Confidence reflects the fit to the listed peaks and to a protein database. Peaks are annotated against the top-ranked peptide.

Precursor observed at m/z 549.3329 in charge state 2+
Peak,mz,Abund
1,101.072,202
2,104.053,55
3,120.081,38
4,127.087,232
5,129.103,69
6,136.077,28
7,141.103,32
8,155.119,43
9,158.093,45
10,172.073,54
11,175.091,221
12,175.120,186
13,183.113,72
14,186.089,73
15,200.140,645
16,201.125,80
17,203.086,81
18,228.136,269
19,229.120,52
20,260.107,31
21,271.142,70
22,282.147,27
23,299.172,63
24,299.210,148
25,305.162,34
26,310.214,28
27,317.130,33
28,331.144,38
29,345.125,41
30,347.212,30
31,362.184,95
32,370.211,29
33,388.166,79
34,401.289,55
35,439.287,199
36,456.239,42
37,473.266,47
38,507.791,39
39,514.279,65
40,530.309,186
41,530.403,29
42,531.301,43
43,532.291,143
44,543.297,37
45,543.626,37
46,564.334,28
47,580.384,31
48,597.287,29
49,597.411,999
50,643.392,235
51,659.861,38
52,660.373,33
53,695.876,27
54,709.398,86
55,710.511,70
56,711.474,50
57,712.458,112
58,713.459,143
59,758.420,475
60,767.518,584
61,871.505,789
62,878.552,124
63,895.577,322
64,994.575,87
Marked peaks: 101.07 (imm Q); 104.05 (imm M); 158.09 (y1-NH3); 175.09 (a2); 175.12 (y1); 203.09 (b2); 299.17 (internal QGL); 299.21 (y5++); 310.21 (internal LPV); 317.13 (internal MQG); 331.14 (b3); 388.17 (b4); 401.29 (y3); 580.38 (y5-NH3); 597.41 (y5); 767.52 (y7); 878.55 (y8-NH3); 895.58 (y8)
Leading candidate: AMQGLPVIIR, 99%
PTMs: none; Elemental formula: C49H88N14O12S; Theoretical neutral mass: 1096.6427 Da; Precursor error: +7.8 ppm; Intensity explained: 39%; Bond coverage: 6 of 9; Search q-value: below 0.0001; Protein: Pyruvate, phosphate dikinase (DEACI_1288, A0A8S0X7P4); Protein's organism: Acididesulfobacillus acetoxydans; Neutral mass: 1096.651 Da; Residues whose order the peaks leave open: A1-M2, P6-V7
Further peaks fit a co-eluting peptide: NIIDLGLNAR (2+), giving 228.14 (b2); 530.31 (y5); 643.39 (y6); 758.42 (y7); 871.51 (y8)

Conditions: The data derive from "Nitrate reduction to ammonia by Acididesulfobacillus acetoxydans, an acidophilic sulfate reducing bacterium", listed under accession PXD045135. This sample is of Acididesulfobacillus acetoxydans origin. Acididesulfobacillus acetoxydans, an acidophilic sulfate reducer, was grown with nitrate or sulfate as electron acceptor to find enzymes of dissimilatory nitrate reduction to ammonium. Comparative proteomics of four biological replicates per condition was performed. Sample details: strain: DSM 29876; material: cells; medium: anoxic basal medium with glycerol and yeast extract; time: mid-exponential phase; treatment: nitrate as electron acceptor (20 mM nitrate). Proteins were proteolysed with trypsin. These are HCD spectra acquired on Orbitrap Exploris 480.